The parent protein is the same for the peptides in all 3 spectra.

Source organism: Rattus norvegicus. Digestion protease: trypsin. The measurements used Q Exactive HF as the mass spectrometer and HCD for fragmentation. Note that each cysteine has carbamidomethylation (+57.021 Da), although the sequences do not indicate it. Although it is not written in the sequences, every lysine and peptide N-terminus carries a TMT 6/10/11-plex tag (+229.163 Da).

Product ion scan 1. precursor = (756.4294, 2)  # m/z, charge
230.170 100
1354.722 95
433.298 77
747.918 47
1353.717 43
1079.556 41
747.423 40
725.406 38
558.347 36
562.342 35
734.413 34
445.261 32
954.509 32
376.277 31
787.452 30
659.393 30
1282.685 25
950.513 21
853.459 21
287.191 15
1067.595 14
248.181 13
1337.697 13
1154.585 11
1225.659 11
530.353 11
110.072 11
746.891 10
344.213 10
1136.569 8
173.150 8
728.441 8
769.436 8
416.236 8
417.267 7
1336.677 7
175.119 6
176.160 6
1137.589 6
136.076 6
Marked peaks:
376.277 → y1 +K
433.298 → y2 +G
562.342 → y3 +E
725.406 → y4 +Y
853.459 → y5 +Q
954.509 → y6 +T
1067.595 → y7 +L
1225.659 → y9 +GT
287.191 → b1 +G
344.213 → b2 +G
445.261 → b3 +T
558.347 → b4 +L
659.393 → b5 +T
787.452 → b6 +Q
950.513 → b7 +Y
1079.556 → b8 +E
1136.569 → b9 +G
769.436 → b6-H2O
417.267 → a3
530.353 → a4
747.423 → precursor-H2O²⁺
747.918 → precursor-NH3²⁺
136.076 → Imm-Y
230.170 → cleaved tag
Top hit: GGTLTQYEGK 99%

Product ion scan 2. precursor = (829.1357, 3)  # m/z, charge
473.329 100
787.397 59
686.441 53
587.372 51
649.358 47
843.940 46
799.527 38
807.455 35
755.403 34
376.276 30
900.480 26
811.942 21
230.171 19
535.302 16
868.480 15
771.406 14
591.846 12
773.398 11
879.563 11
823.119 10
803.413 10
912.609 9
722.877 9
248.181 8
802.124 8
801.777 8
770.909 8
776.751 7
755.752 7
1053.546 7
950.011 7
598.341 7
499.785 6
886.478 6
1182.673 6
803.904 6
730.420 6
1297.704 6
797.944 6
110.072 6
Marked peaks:
376.276 → y1 +K
473.329 → y2 +P
587.372 → y3 +N
686.441 → y4 +V
799.527 → y5 +I
912.609 → y6 +I
499.785 → b6²⁺
535.302 → b7²⁺ +A
1182.673 → b8 +I
591.846 → b8²⁺
1297.704 → b9 +D
649.358 → b9²⁺
722.877 → b10²⁺ +M(ox)
787.397 → b11²⁺ +E
843.940 → b12²⁺ +I
900.480 → b13²⁺ +I
950.011 → b14²⁺ +V
230.171 → cleaved tag
Top hit: RLQEQNAIDM(ox)EIIVNPK 99%

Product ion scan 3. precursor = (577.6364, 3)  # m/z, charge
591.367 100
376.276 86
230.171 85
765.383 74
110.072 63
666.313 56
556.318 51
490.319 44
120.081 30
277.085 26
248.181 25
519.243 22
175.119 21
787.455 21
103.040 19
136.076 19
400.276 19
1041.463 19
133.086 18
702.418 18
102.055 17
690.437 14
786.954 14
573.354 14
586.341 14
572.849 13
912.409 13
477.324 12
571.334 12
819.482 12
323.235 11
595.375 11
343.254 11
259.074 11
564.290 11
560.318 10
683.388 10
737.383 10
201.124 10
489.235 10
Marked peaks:
376.276 → y1 +K
490.319 → y2 +N
591.367 → y3 +T
690.437 → y4 +V
819.482 → y5 +E
519.243 → b2 +CE
666.313 → b3 +F
765.383 → b4 +V
912.409 → b5 +M(ox)
1041.463 → b6 +E
573.354 → y3-H2O
737.383 → a4
201.124 → internal VT
259.074 → internal M(ox)E-H2O
277.085 → internal M(ox)E
102.055 → Imm-E
120.081 → Imm-F
230.171 → cleaved tag
Top hit: CEFVM(ox)EVTNK 99%

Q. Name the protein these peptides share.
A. UTP--glucose-1-phosphate uridylyltransferase (Ugp2, A0A9K3Y8H8).

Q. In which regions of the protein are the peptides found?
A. CEFVMEVTNK (276-285), GGTLTQYEGK (292-301), RLQEQNAIDMEIIVNPK (341-357).

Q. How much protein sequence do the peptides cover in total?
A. 7% of the protein: 37 of 508 residues.